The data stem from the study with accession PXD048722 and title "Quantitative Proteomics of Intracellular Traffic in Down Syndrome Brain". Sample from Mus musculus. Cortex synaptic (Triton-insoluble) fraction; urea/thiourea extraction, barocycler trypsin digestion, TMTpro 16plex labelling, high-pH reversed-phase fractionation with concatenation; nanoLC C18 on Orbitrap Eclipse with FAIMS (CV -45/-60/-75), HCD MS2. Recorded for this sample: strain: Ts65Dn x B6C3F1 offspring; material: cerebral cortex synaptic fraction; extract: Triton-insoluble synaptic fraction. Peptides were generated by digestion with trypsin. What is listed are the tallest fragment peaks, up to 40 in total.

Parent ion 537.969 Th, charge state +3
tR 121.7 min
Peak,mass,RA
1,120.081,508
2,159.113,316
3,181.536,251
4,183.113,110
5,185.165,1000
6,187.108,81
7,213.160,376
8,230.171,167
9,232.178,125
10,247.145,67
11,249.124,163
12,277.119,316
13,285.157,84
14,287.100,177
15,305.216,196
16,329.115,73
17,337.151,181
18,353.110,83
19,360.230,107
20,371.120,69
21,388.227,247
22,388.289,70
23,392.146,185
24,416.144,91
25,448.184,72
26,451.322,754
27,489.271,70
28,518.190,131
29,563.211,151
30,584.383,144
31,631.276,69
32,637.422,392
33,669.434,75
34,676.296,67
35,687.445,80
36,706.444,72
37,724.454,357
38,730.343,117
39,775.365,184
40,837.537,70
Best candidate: IVFEDGNISVSK(+304.21) (high)
PTMs: a TMTpro tag on K12
Molecular formula: C66[13C]7H119N15[15N]2O23
Calculated mass: 1610.8840 Da
Bond coverage: 7 of 11
Protein: Dihydropyrimidinase-related protein 1 (Crmp1, P97427)
Residues: 452-463
Taxon: Mus musculus
What each peak is: F immonium at 120.081, int(SV-CO) at 159.113, a2 at 185.165, int(SV) at 187.108, b2 at 213.160, int(VF) at 247.145, int(FE-CO) at 249.124, int(FE) at 277.119, int(GNI) at 285.157, int(DGN) at 287.100, whole tag at 305.216, b3 at 360.230, int(FED) at 392.146, int(EDGN) at 416.144, y1 at 451.322, b4 at 489.271, y3 at 637.422, y4-H2O at 706.444, y4 at 724.454, b7 at 775.365, y5 at 837.537